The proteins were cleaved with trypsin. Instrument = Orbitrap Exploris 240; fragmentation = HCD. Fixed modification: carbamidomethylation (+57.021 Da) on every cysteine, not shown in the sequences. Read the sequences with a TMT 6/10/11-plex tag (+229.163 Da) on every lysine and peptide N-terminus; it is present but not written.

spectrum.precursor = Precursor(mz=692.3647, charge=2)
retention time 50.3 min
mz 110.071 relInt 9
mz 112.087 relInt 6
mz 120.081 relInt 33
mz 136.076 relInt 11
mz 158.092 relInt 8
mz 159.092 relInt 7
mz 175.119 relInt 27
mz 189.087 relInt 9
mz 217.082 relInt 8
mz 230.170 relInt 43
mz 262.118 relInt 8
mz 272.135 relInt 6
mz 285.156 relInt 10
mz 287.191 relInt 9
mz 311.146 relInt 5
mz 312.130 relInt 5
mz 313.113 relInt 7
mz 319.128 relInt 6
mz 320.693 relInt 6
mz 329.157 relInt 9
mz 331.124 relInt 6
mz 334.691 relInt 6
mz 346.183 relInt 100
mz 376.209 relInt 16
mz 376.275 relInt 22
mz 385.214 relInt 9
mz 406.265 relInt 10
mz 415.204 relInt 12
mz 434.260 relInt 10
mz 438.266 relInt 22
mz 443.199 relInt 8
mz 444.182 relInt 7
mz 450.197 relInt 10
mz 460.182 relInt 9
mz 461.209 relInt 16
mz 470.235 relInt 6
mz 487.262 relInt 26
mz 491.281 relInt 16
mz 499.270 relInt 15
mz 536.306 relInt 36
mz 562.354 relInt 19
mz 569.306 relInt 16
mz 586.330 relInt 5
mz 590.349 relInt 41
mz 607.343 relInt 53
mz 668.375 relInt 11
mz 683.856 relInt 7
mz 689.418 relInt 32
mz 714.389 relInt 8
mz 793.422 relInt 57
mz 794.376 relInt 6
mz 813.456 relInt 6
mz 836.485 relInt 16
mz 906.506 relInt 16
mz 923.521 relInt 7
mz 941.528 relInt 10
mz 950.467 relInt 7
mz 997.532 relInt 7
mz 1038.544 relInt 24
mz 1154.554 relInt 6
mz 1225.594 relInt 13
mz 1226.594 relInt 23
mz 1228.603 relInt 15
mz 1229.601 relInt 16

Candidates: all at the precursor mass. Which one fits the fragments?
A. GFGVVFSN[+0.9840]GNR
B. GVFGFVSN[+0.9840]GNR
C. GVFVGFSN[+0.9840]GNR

A, GFGVVFSN[+0.9840]GNR. Series b and y, matched ions: 13 for A, 9 for B and 8 for C.

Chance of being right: 0.99
Peak labels: 175.12 y(1) +R, 346.18 y(3) +GN, 461.21 y(4) +N[+0.9840], 794.38 y(7) +VFS, 950.47 y(9) +GV, 287.19 b(1) +G, 434.26 b(2) +F, 491.28 b(3) +G, 590.35 b(4) +V, 689.42 b(5) +V, 836.49 b(6) +F, 923.52 b(7) +S, 1038.54 b(8) +N[+0.9840], 158.09 y(1)-NH3, 272.14 y(2)-NH3, 329.16 y(3)-NH3, 443.20 y(4)-H2O, 444.18 y(4)-NH3, 406.27 a(2), 562.35 a(4), 683.86 prec-NH3++, 112.09 imm(R-NH3), 120.08 imm(F), 230.17 cleaved tag